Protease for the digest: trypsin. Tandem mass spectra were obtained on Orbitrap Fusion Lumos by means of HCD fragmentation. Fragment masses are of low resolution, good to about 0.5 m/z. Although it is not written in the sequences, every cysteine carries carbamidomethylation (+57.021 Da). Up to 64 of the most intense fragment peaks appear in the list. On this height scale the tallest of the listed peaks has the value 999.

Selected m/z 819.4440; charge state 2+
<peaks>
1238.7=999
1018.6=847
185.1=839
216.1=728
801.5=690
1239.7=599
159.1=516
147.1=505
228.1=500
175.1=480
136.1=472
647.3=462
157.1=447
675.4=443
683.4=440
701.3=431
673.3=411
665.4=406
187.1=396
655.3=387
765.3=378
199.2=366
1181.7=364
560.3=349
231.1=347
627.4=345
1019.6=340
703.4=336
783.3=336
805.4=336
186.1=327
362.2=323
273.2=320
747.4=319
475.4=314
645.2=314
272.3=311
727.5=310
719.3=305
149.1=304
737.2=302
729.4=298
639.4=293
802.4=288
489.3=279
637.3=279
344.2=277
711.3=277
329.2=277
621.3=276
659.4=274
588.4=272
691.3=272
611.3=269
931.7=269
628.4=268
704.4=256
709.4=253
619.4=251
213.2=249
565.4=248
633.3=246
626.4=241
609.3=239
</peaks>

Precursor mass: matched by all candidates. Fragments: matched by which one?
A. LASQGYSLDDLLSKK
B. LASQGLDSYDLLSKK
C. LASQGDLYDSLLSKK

A; LASQGYSLDDLLSKK. How many b and y ions does each candidate match? 14 for A, 12 for B and 12 for C.

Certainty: firm
Matched peaks:
Imm-Y 136.1
y1 147.1
a2 157.1
b2 185.1
b3 272.3
y3-H2O 344.2
y3 362.2
y4 475.4
y5 588.4
y6 703.4
y13++ 727.5
y8 931.7
y9 1018.6
y9 13C 1019.6
y10 1181.7
y11 1238.7
y11 13C 1239.7